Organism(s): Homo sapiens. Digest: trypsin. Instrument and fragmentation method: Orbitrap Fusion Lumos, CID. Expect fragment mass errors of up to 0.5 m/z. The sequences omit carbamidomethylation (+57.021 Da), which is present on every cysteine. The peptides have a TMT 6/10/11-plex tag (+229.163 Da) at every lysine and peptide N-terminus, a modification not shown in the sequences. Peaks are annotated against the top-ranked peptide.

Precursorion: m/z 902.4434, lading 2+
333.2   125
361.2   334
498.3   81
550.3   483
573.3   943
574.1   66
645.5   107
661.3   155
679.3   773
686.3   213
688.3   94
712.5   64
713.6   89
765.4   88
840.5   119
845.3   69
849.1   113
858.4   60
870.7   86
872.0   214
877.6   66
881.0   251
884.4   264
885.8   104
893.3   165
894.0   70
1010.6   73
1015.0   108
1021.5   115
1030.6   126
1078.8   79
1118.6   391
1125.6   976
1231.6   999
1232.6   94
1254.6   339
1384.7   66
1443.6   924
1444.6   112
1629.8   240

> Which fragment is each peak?
333.2 a1, 361.2 b1, 550.3 y4, 573.3 b3, 661.3 y5-H2O, 679.3 y5, 686.3 b4, 713.6 y13-H2O(2+), 765.4 b5-H2O, 840.5 b6, 1010.6 b8, 1021.5 y9, 1118.6 y10, 1125.6 b9, 1231.6 y11, 1232.6 y11 isotope, 1254.6 b10, 1443.6 y13, 1444.6 y13 isotope, 1629.8 b13

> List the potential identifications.
MPDLPGAVDEPYDR, almost certain